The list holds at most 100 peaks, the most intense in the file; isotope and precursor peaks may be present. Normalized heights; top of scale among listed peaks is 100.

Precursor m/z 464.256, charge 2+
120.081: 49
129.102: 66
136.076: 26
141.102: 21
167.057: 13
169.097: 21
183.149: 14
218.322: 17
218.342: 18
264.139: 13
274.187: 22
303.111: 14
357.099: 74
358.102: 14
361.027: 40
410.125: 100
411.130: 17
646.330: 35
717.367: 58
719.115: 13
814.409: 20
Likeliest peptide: LPAGWEVR
Confidence in the match: confident
Monoisotopic mass: 926.4974 Da
Backbone bonds with an ion: 4 of 7
Precursor neutral mass: 926.497 Da
Specificity: one end was not made by the enzyme
Order taken from the database: G4-E6, V7-R8
Fragment matches: 183.149 -> a(2), 274.187 -> y(2), 646.330 -> y(5), 717.367 -> y(6), 814.409 -> y(7)

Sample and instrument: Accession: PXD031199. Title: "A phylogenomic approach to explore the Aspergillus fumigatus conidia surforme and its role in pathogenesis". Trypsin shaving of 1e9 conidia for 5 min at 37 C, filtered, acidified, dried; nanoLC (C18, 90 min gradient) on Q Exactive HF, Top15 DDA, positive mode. The protease used was trypsin. The mass spectrometer was Q Exactive HF.